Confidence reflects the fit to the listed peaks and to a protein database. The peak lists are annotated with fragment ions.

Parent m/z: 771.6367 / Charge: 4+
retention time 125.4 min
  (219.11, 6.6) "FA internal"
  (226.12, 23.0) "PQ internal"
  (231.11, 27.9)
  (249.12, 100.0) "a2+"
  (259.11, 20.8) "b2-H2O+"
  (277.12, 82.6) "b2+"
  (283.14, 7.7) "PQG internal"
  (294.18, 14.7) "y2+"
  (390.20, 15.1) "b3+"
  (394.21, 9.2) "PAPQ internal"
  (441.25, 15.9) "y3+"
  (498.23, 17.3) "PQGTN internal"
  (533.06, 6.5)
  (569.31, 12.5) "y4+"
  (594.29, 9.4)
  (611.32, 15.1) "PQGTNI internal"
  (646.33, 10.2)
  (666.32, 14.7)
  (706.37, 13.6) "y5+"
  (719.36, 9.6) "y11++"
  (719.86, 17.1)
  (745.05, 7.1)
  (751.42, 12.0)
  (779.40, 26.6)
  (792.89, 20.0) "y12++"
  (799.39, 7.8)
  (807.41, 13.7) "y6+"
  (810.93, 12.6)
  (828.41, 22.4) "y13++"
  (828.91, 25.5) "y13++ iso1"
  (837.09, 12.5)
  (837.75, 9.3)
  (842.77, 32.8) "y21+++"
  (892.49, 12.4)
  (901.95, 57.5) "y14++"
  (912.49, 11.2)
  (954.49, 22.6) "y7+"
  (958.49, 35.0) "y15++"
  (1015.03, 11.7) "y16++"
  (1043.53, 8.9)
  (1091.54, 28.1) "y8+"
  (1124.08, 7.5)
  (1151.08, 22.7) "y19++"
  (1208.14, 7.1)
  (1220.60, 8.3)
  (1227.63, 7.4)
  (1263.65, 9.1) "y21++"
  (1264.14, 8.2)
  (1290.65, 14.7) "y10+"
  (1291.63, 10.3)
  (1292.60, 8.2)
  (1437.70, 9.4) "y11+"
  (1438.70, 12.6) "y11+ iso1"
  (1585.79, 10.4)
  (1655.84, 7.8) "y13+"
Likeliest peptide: EFIPAPQGTNILFAFFAQHFTHQFFK (90%)
Modifications: none
Formula: C152H207N35O35
Theoretical neutral mass: 3082.5494 Da
Error: -10.3 ppm
Explained intensity: 72%
Bonds covered: 18 of 25
Protein: Prostaglandin G/H synthase 1 (Ptgs1, P22437)
Taxon: Mus musculus
Precursor neutral mass: 3082.518 Da
Order taken from the database: E1-F2, P4-A5, P6-Q7, G8-N10, A17-Q18, F25-K26

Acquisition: The sample analysed here came from Mus musculus. The proteins were cleaved with trypsin. Mass spectrometer Orbitrap Exploris 480, fragmentation HCD.